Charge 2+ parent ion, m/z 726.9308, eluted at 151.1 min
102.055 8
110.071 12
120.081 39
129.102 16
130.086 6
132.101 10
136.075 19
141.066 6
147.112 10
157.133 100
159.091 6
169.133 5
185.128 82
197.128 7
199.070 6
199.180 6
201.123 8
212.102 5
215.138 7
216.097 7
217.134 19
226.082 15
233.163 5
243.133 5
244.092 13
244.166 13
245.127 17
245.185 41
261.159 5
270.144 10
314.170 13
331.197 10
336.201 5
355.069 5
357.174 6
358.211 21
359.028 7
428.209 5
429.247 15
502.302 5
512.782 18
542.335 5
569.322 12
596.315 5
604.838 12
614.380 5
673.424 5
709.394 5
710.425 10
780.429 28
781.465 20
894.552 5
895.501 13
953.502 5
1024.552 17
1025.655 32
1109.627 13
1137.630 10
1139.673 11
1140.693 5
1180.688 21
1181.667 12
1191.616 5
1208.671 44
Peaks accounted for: y1 132.101, y2 245.185, y6 673.424, y9 1025.655, y10 1139.673, b2 185.128, b3 314.170, b4 428.209, b7 780.429, b9 1024.552, b9²⁺ 512.782, b10 1137.630, b10²⁺ 569.322, b11 1208.671, b11²⁺ 604.838, a2 157.133, internal PV-CO 169.133, internal PV 197.128, internal NP 212.102, internal LE-CO 215.138, internal EN-CO 216.097, internal PF-CO 217.134, internal EN-H2O 226.082, internal FL-CO 233.163, internal LE 243.133, internal EN 244.092, internal PF 245.127, internal FL 261.159, internal LEN 357.174, internal PFL 358.211, internal PFLA 429.247, internal PFLAI 542.335, immonium E 102.055, immonium F 120.081
Peptide candidates: {"ALENPVRPFLAIL": 0.99}
Molecular formula: C69H113N17O17
Theoretical neutral mass: 1451.8500 Da
Bond coverage: 8 of 12
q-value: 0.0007
From protein: Phosphoglycerate kinase (DASC09_031200, A0AAV5QN90)
Termini: one end was not made by the enzyme

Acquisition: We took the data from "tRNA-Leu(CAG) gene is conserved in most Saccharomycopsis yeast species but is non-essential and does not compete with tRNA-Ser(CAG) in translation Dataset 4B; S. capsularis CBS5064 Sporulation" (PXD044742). Organism of origin: Saccharomycopsis capsularis. The enzyme used for digestion was trypsin. Measured on Q Exactive (HCD).